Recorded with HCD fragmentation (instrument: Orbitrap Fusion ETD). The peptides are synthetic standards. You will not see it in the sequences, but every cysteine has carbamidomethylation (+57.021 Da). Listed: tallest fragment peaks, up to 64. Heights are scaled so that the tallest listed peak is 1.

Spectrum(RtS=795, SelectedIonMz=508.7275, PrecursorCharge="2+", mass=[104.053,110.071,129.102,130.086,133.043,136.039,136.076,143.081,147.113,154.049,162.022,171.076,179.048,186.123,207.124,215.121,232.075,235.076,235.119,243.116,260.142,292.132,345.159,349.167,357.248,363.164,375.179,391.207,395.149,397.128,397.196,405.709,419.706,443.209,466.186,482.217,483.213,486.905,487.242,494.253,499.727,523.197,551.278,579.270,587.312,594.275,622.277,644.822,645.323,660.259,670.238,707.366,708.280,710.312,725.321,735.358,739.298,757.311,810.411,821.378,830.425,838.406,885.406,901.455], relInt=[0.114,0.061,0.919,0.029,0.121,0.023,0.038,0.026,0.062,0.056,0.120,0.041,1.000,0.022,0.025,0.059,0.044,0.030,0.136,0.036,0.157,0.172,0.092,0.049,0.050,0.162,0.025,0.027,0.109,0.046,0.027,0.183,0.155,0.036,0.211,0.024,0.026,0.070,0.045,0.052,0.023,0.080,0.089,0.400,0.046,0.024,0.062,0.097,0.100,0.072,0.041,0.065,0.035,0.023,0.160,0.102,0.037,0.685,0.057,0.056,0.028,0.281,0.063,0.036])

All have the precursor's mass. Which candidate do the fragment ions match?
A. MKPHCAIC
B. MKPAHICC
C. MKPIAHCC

Choice A (MKPHCAIC). Totals of matched b and y ions: 12 for A, 8 for B and 8 for C.

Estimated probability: 99%
Assigned peaks: y1 at 179.05, y2 at 292.13, y4 at 523.20, y5 at 660.26, y6 at 757.31, y7 at 885.41, y7 2+ at 443.21, b2 at 260.14, b4 at 494.25, b6 at 725.32, b7 at 838.41, b7 2+ at 419.71, y3-H2O at 345.16, b2-NH3 at 243.12, b7-NH3 at 821.38, a7 at 810.41, internal-PH-CO at 207.12, internal-CA at 232.08, internal-PH at 235.12, internal-PHC at 395.15, internal-PHCA at 466.19, internal-HCAI at 482.22, internal-PHCAI at 579.27, Imm-M at 104.05, Imm-H at 110.07, Imm-C(cam) at 133.04